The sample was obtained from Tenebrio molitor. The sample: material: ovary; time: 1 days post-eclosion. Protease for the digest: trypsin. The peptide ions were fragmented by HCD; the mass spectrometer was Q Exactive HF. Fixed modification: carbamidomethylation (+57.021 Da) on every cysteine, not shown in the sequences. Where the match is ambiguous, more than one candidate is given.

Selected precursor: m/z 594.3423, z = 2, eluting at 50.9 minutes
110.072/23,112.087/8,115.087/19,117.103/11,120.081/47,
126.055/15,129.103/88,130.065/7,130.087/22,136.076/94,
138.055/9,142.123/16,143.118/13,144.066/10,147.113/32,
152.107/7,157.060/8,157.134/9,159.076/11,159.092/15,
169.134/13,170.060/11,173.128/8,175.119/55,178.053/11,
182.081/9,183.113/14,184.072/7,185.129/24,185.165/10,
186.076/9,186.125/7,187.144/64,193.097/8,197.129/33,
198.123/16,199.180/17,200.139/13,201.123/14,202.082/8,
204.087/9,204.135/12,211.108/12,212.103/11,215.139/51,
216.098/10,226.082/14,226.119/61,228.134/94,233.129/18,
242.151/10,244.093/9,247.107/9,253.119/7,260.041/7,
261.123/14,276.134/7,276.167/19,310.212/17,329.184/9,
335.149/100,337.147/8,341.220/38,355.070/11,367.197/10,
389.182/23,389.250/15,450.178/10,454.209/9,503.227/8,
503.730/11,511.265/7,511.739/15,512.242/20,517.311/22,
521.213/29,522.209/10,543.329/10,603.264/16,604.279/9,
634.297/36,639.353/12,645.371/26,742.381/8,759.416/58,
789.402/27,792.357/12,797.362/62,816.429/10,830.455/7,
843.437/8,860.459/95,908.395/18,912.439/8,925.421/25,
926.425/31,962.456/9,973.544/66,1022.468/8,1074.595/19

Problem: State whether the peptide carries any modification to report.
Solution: No, nothing to report.

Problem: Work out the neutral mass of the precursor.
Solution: Computed: 1186.670 Da. Method: (m/z − 1.00728) × 2.

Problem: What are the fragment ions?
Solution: y1 +R 175.119 | y2 +T 276.167 | y3 +L 389.250 | y4 +Q 517.311 | y5 +Q 645.371 | y6 +N 759.416 | y7 +T 860.459 | y8 +L 973.544 | y9 +T 1074.595 | b2 +LT 215.139 | y6-NH3 742.381 | y7-NH3 843.437 | b2-H2O 197.129 | b3-H2O 310.212 | a2 187.144 | internal LTN 329.184 | imm R-NH3 112.087

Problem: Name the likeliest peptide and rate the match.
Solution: LTLTNQQLTR - 99%
Likely also present: YPQYLADCR (2+), giving b2 261.123 | y2 335.149 | b3 389.182 | y3 450.178 | y4 521.213 | y5 634.297 | y6 797.362 | y7 925.421 | y8 1022.468